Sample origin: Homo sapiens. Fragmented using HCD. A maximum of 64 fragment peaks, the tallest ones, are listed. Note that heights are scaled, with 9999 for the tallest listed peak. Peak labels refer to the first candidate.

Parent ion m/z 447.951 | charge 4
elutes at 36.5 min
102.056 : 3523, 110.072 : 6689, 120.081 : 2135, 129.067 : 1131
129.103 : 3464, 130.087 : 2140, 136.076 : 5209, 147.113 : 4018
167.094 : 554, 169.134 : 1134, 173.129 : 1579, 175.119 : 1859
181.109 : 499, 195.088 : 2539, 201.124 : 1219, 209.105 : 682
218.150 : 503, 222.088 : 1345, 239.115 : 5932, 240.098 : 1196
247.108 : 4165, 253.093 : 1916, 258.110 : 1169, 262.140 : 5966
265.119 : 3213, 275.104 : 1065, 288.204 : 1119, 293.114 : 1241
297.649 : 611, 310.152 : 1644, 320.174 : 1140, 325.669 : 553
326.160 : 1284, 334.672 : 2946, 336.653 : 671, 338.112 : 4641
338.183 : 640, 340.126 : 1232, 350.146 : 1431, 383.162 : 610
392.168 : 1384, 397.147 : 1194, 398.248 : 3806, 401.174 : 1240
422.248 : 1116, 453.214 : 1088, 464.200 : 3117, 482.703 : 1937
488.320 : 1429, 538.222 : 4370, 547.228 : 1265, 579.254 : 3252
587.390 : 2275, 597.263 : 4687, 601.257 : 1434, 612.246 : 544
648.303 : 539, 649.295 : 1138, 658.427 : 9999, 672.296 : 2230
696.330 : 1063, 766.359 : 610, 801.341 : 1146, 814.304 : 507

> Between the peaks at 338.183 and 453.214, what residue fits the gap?
The match is aspartate (D): gap 115.031, residue mass 115.027.

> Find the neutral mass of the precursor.
Subtract 1.00728 from the m/z and multiply the result by 4: 1787.775 Da.

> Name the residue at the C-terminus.
Lysine, i.e. K.

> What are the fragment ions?
y1 at 147.113; y2 at 262.140; y4 at 464.200; y5 at 601.257; y6 at 672.296; y6++ at 336.653; y7 at 801.341; y7++ at 401.174; y8++ at 482.703; y9++ at 547.228; b2 at 201.124; b3 at 338.183; b4 at 453.214; b6 at 597.263; b7 at 696.330; y1-H2O at 129.103; y1-NH3 at 130.087; y7-H2O++ at 392.168; y9-H2O++ at 538.222; b3-H2O at 320.174; b6-H2O at 579.254; a2 at 173.129; internal AH-CO at 181.109; internal AH at 209.105; internal HD at 253.093; internal EY-CO at 265.119; internal EY-H2O at 275.104; internal EY at 293.114; internal HDS at 340.126; internal HDSG at 397.147; imm(E) at 102.056; imm(H) at 110.072; imm(Y) at 136.076

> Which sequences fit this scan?
SLHDSGVEYEAHSDDK
Posterior probability: 0.99

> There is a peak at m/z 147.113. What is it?
For m/z 147.113, the assignment is y1: the last residue (K), charge 1+.

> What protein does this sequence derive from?
Sodium-coupled neutral amino acid transporter 4 (SLC38A4, Q969I6), residues 305 to 320.

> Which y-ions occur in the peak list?
y1, y2, y4, y5, y6, y7, y8 and y9.